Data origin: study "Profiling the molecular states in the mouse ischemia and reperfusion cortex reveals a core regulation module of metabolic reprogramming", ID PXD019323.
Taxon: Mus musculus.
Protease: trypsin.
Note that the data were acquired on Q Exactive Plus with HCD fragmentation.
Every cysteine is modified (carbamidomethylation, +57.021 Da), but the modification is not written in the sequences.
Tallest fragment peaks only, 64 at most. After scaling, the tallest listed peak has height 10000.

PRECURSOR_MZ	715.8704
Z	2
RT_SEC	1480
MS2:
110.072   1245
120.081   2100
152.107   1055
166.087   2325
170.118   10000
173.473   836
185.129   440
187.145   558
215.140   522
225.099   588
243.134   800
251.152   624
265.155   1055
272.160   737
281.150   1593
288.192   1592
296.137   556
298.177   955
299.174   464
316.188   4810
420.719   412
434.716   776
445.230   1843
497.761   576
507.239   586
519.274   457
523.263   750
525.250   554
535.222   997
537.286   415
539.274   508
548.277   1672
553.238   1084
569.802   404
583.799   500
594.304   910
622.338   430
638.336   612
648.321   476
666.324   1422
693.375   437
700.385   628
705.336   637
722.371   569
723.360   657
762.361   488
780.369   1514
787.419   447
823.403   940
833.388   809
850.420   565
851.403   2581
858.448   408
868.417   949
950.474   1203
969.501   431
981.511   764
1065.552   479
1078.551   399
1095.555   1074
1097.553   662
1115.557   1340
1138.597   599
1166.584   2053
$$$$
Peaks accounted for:
166.087  y1 +F
265.155  y2 +V
700.385  y7
787.419  y8 +S
858.448  y9 +A
1115.557  y11 +EQ
316.188  b2 +TK(hib)
445.230  b3 +E
868.417  b7
434.716  b7++
981.511  b8 +L
1095.555  b10 +GG
548.277  b10++
1166.584  b11 +A
583.799  b11++
420.719  y9-H2O++
1097.553  y11-H2O
298.177  b2-H2O
850.420  b7-H2O
851.403  b7-NH3
539.274  b10-H2O++
288.192  a2
225.099  internal-SH
251.152  internal-HL
296.137  internal-ASH
299.174  internal-LGGA
110.072  imm. H
120.081  imm. F
Possible sequences:
  TK(hib)EQASHLGGAVF (confidence 0.90)
Modifications: hydroxyisobutyrylation on K2
Elemental formula: C63H99N17O21
Precursor mass error: +4.3 ppm
Backbone bonds with an ion: 10 of 12
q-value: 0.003
Measured neutral mass: 1429.726 Da
Specificity: one end was not made by the enzyme